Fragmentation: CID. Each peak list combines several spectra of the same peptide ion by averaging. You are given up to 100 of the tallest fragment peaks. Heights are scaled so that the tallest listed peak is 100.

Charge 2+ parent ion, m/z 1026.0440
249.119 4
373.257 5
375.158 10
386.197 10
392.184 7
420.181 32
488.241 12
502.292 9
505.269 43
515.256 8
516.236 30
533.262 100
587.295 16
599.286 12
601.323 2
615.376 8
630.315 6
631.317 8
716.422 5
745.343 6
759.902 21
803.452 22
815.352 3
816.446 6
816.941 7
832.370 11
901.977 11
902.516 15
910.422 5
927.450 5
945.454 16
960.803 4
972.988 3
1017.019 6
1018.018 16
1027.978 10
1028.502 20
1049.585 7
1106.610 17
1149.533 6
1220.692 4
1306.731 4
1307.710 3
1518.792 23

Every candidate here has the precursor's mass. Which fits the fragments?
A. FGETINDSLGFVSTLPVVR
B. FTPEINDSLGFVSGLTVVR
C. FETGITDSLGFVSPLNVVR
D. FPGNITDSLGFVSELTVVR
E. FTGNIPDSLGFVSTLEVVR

Candidate E. Matched ions (b and y): 1 for A, 3 for B, 1 for C, 12 for D and 21 for E.

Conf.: 99%
Peak annotations:
- 373.257: y3
- 502.292: y4
- 615.376: y5
- 716.422: y6
- 803.452: y7
- 902.516: y8
- 1049.585: y9
- 1106.610: y10
- 1306.731: y12
- 1518.792: y14
- 759.902: y14^2+
- 816.446: y15^2+
- 901.977: y17^2+
- 249.119: b2
- 420.181: b4
- 533.262: b5
- 630.315: b6
- 745.343: b7
- 832.370: b8
- 945.454: b9
- 1149.533: b11
- 515.256: b5-18
- 516.236: b5-17
- 815.352: b8-17
- 927.450: b9-18
- 392.184: a4
- 505.269: a5
- 1017.019: precursor-18^2+
- 386.197: internal-TGNI
- 816.941: y15^2+ 13C